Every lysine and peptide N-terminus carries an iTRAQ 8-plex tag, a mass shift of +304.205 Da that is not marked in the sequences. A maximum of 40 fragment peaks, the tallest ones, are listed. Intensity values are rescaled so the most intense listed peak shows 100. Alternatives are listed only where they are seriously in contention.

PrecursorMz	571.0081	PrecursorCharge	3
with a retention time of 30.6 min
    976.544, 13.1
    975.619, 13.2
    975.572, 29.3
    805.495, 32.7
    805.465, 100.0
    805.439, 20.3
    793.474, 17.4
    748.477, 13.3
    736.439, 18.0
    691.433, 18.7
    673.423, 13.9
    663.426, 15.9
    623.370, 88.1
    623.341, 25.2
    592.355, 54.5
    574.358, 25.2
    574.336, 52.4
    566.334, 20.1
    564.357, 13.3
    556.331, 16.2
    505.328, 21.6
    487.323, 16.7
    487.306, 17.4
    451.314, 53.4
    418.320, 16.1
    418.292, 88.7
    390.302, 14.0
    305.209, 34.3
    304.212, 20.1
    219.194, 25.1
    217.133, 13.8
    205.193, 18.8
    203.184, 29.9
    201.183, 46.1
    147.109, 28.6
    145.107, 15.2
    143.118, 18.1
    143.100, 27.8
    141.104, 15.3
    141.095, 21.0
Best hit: ISSVNLGLGDK
Match confidence: 99%
Precursor error: -6.6 ppm | Matched intensity: 56% | Cleavages seen: 10 of 10 | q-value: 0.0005 | From protein: Membrane protein (TEU_06830, A0A097QUD2) | Location: 33-43 | Neutral mass: 1710.002 Da | Stretches of unproven order: none
Fragment assignments: y(1) = 451.314, y(2) = 566.334, y(3) = 623.370, y(4) = 736.439, y(5) = 793.474, b(1) = 418.292, b(2) = 505.328, b(3) = 592.355, b(4) = 691.433, b(5) = 805.465, b(7) = 975.572, b(2)-H2O = 487.323, b(3)-H2O = 574.358, b(4)-H2O = 673.423, a(1) = 390.302, a(3) = 564.357, a(4) = 663.426, whole tag = 305.209

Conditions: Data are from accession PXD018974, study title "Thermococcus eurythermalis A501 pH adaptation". organism=Thermococcus eurythermalis. The proteins had been digested by trypsin. Note that the instrument was TripleTOF 5600.